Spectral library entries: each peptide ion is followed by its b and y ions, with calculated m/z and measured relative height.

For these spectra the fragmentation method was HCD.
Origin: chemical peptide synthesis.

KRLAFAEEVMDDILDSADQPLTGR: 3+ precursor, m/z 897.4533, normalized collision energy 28
175.119 0.07 y1+
232.140 0.14 y2+
333.188 0.16 y3+
473.261 0.12 b8++
522.795 0.19 b9++
543.325 0.67 y5+
586.799 0.05 y11++
588.316 0.09 b10++
616.393 0.05 b5+
645.829 0.14 b11++
671.383 0.28 y6+
703.343 1.00 b12++
759.885 0.63 b13++
786.410 0.40 y7+
816.427 0.33 b14++
857.448 0.30 y8+
873.940 0.30 b15++
917.456 0.14 b16++
944.480 0.42 y9+
945.515 0.30 b8+
952.975 0.07 b17++
1010.488 0.09 b18++
1044.584 0.12 b9+
1059.506 0.70 y10+
1074.518 0.09 b19++
1172.591 0.42 y11+
1405.678 0.07 b12+

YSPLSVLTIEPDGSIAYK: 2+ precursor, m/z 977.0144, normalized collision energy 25
147.113 0.06 y1+
251.103 0.04 b2+
310.176 0.09 y2+
348.155 0.04 b3+
381.213 0.10 y3+
461.239 0.10 b4+
494.297 0.04 y4+
548.271 0.09 b5+
638.351 0.10 y6+
647.340 0.21 b6+
753.378 0.03 y7+
760.424 0.21 b7+
850.430 0.71 y8+
851.967 0.92 y16++
861.472 0.09 b8+
895.483 0.03 y17++
974.556 0.07 b9+
979.473 0.94 y9+
1092.557 0.51 y10+
1103.598 0.08 b10+
1193.605 1.00 y11+
1306.689 0.94 y12+
1405.757 0.23 y13+
1492.789 0.28 y14+
1702.926 0.03 y16+

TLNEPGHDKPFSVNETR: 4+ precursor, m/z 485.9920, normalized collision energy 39
175.119 0.42 y1+
215.139 0.20 b2+
276.167 0.59 y2+
329.182 0.05 b3+
375.182 0.07 b7++
405.209 0.16 y3+
443.890 0.07 y11+++
458.225 0.04 b4+
462.897 0.03 y12+++
475.241 0.11 y8++
495.248 0.13 y13+++
519.252 0.74 y4+
539.288 0.18 y9++
545.270 0.02 b10++
618.321 0.27 y5+
665.331 0.15 y11++
693.842 0.16 y12++
705.353 0.58 y6+
742.368 0.30 y13++
852.421 0.24 y7+
949.474 1.00 y8+
1077.569 0.23 y9+
1192.596 0.15 y10+

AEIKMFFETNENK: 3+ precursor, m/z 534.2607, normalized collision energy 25
147.113 0.04 y1+
201.087 0.44 b2+
261.156 0.12 y2+
303.148 0.11 y5++
314.171 0.04 b3+
367.669 0.01 y6++
390.198 0.05 y3+
434.225 0.03 b7++
441.204 0.06 y7++
442.266 0.02 b4+
498.747 0.05 b8++
504.241 0.23 y4+
549.270 0.03 b9++
573.307 0.09 b5+
605.289 0.69 y5+
606.292 0.09 b10++
644.306 0.26 y10++
700.848 1.00 y11++
720.375 0.44 b6+
734.332 0.45 y6+
765.369 0.18 y12++
867.443 0.23 b7+
881.400 0.13 y7+
996.486 0.08 b8+
1028.468 0.08 y8+
1159.509 0.13 y9+

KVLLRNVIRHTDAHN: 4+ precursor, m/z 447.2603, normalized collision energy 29
133.061 0.13 y1+
270.120 0.02 y2+
341.157 0.09 y3+
482.628 0.06 b12+++
506.307 0.06 b13+++
520.290 0.69 y13+++
551.994 0.02 b14+++
553.313 1.00 y14+++
723.439 0.04 b12++
758.957 0.06 b13++

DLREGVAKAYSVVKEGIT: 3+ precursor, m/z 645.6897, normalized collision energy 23
120.066 0.22 y1+
470.764 0.44 b9++
552.296 0.33 b10++
595.812 0.11 b11++
645.346 1.00 b12++
694.880 0.33 b13++
741.389 0.22 b7+
832.477 0.22 y8+
908.502 0.22 b17++
995.541 0.11 y9+

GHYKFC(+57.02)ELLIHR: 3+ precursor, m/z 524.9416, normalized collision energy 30
156.593 0.04 y2++
175.119 0.33 y1+
195.088 0.85 b2+
213.135 0.05 y3++
269.677 0.06 y4++
312.178 0.43 y2+
317.161 0.02 b5++
326.219 0.07 y5++
358.151 0.16 b3+
397.176 0.06 b6++
425.262 0.86 y3+
461.697 0.23 b7++
470.755 0.04 y7++
486.246 0.03 b4+
518.239 0.29 b8++
538.346 1.00 y4+
544.289 0.08 y8++
574.781 0.12 b9++
608.337 0.22 y9++
631.324 0.02 b10++
633.314 0.03 b5+
651.430 0.39 y5+
689.869 0.72 y10++
780.473 0.20 y6+
793.345 0.02 b6+
922.388 0.14 b7+
940.503 0.16 y7+
1035.472 0.12 b8+
1087.572 0.26 y8+
1148.556 0.03 b9+
1261.640 0.02 b10+

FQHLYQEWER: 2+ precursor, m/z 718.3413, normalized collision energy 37
175.119 0.36 y1+
276.134 0.08 b2+
304.162 0.06 y2+
413.193 0.51 b3+
490.241 0.25 y3+
526.277 0.05 b4+
580.778 0.13 y8++
619.283 0.14 y4+
689.341 0.02 b5+
747.342 0.26 y5+
910.405 1.00 y6+
1023.489 0.72 y7+
1160.548 0.34 y8+

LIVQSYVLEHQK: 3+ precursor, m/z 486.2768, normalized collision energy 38
147.113 0.09 y1+
227.175 0.56 b2+
275.171 0.33 y2+
326.244 0.02 b3+
327.682 0.04 y5++
412.230 1.00 y3+
454.302 0.02 b4+
458.748 0.02 y7++
502.264 0.01 y8++
541.273 0.48 y4+
654.357 0.87 y5+
753.425 0.47 y6+
916.489 0.26 y7+
1003.521 0.72 y8+
1131.579 0.06 y9+

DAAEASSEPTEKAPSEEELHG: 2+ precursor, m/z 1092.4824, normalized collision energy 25
187.071 0.05 b2+
213.098 1.00 y2+
258.108 0.09 b3+
326.182 0.24 y3+
387.151 0.19 b4+
455.225 0.11 y4+
458.188 0.21 b5+
545.220 0.14 b6+
584.267 0.10 y5+
632.252 0.05 b7+
712.339 0.15 y13++
761.295 0.21 b8+
776.860 0.03 y14++
800.342 0.03 y7+
820.376 0.10 y15++
863.892 0.21 y16++
897.395 0.63 y8+
899.411 0.30 y17++
929.895 0.07 b18++
963.932 0.12 y18++
968.432 0.31 y9+
986.437 0.05 b19++
999.450 0.13 y19++
1034.969 0.28 y20++
1054.966 0.71 b20++
1088.438 0.06 b11+
1096.527 0.18 y10+
1216.533 0.04 b12+
1287.570 0.27 b13+
1423.670 0.30 y13+

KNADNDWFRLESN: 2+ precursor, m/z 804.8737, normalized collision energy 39
133.061 0.39 y1+
220.093 0.27 y2+
243.145 0.29 b2+
314.182 0.22 b3+
349.135 0.05 y3+
429.209 0.27 b4+
543.252 0.02 b5+
618.321 0.34 y5+
658.279 0.12 b6+
695.331 0.05 b11++
765.389 0.41 y6+
844.358 0.02 b7+
951.468 1.00 y7+
991.427 0.07 b8+
1066.495 0.32 y8+
1147.528 0.10 b9+
1180.538 0.44 y9+
1295.565 0.20 y10+
1366.602 0.24 y11+
1480.645 0.10 y12+